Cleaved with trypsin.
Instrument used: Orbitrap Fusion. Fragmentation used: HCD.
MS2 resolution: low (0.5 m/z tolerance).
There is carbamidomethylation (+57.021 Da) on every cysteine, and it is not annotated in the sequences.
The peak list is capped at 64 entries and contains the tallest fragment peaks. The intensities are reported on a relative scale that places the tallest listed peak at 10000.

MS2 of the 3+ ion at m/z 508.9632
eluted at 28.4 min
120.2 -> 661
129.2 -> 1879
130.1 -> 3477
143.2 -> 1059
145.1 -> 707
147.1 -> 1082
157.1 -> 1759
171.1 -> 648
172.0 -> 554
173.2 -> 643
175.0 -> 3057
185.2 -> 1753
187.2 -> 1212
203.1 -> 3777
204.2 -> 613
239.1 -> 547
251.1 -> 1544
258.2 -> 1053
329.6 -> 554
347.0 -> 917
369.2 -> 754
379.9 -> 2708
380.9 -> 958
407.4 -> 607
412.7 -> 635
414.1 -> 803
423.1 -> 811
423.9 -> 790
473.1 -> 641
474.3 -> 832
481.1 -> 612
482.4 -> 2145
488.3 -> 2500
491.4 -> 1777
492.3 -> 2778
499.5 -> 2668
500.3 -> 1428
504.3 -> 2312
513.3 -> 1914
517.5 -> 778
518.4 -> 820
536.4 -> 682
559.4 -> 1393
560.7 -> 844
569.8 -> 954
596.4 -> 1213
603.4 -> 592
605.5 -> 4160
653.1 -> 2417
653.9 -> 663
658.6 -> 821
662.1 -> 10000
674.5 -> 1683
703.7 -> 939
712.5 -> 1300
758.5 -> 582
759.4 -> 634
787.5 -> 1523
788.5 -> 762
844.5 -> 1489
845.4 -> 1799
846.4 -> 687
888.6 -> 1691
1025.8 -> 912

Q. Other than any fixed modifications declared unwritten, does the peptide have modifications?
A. Nope.

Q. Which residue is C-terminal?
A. Lysine, symbol K.

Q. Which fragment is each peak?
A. 147.1 -> y1 +K, 474.3 -> y4 +AQK, 603.4 -> y5 +E, 674.5 -> y6 +A, 787.5 -> y7 +I, 888.6 -> y8 +T, 1025.8 -> y9 +H, 513.3 -> y9^2, 569.8 -> y10^2 +L, 605.5 -> y11^2 +A, 662.1 -> y12^2 +L, 712.5 -> y13^2 +T, 203.1 -> b2 +TT, 129.2 -> y1-H2O, 130.1 -> y1-NH3, 504.3 -> y9-H2O^2, 596.4 -> y11-H2O^2, 653.1 -> y12-H2O^2, 369.2 -> b4-H2O, 482.4 -> b5-H2O, 517.5 -> b10-H2O^2, 175.0 -> a2, 788.5 -> y7 isotope

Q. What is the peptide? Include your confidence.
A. TTLALHTIAEAQKK
Assignment confidence: 99%

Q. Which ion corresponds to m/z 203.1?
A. What appears at m/z 203.1 is b2, namely the first 2 residues (TT), charge 1+.

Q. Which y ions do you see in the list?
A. y1, y4, y5, y6, y7, y8, y9, y10, y11, y12 and y13.

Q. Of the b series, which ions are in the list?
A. b2.

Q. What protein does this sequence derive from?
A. Protein RecA (recA, A0A1S1P431), residues 89 to 102.